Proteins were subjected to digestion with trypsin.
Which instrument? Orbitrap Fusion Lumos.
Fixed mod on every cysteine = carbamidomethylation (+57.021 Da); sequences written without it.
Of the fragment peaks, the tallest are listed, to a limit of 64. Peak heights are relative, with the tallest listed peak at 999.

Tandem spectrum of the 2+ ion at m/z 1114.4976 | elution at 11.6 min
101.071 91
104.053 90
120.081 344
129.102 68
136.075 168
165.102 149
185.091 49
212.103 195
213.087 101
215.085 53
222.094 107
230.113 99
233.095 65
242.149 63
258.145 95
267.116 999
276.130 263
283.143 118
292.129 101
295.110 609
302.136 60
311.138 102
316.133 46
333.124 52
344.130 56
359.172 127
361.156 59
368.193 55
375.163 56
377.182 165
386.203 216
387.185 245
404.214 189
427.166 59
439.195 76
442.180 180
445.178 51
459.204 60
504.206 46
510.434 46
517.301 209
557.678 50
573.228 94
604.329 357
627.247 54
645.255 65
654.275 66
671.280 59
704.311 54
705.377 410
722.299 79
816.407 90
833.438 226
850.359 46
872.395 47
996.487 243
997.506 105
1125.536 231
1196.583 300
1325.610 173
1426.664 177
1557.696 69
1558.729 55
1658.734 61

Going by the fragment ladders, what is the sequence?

In neutral form, the 2+ precursor at m/z 1114.4976 has a mass of 2226.981 Da.

From the C-terminus, the y series, with water plus one proton (19.018) as its origin:
y? 404.214: +385.196 = a stretch of undetermined residues
y? 517.301: +113.087 = L/I
y? 604.329: +87.028 = S
y? 705.377: +101.048 = T
y? 833.438: +128.061 = Q
y? 996.487: +163.049 = Y
y? 1125.536: +129.049 = E
y? 1196.583: +71.047 = A
y? 1325.610: +129.027 = E
y? 1426.664: +101.054 = T
y? 1557.696: +131.032 = M
y? 1658.734: +101.038 = T
MH+ minus the last y ion: 569.25 = a stretch of undetermined residues

b series, N-terminal residue first, counted from a proton (1.007):
b2 295.110: +294.103 = perhaps F + M(+15.99), or M + Y (order unknown)
b3 442.180: +147.070 = F
b5 671.280: +229.100 = perhaps Q + T (order unknown)

b 442.180 plus y 1658.734 differs from the neutral mass plus two protons by 128.08 = Q

Reading, N- to C-terminus: {294.103}FQTMTEAEYQTSL{385.196} (unresolved stretches are given as masses). L is written for L/I.

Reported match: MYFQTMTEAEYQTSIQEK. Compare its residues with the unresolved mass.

294.103: MY, 294.104 by calculation
385.196: QEK, 385.196 by calculation
Whole peptide: calculated 2226.981 Da, measured 2226.981.

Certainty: confident
Fragment annotation:
mz,ion
267.12,a2
295.11,b2
705.38,y6
604.33,y5
120.08,imm. F
1196.58,y10
387.19,y3-NH3
996.49,y8
1125.54,y9
833.44,y7
386.20,y3-H2O
517.30,y4
212.10,int. QT-H2O
404.21,y3
442.18,b3
1426.66,y12
1325.61,y11
136.08,imm. Y
377.18,int. FQT
359.17,int. FQT-H2O
283.14,int. YF-CO
311.14,int. YF
292.13,int. YQ
230.11,int. QT
258.15,y2-H2O
101.07,imm. Q
104.05,imm. M
816.41,y7-NH3
439.20,int. YFQ
1557.70,y13
129.10,y1-H2O
233.10,int. TM
242.15,int. IQ
1658.73,y14
302.14,int. TEA
361.16,int. QTM
671.28,b5
215.09,int. TM-H2O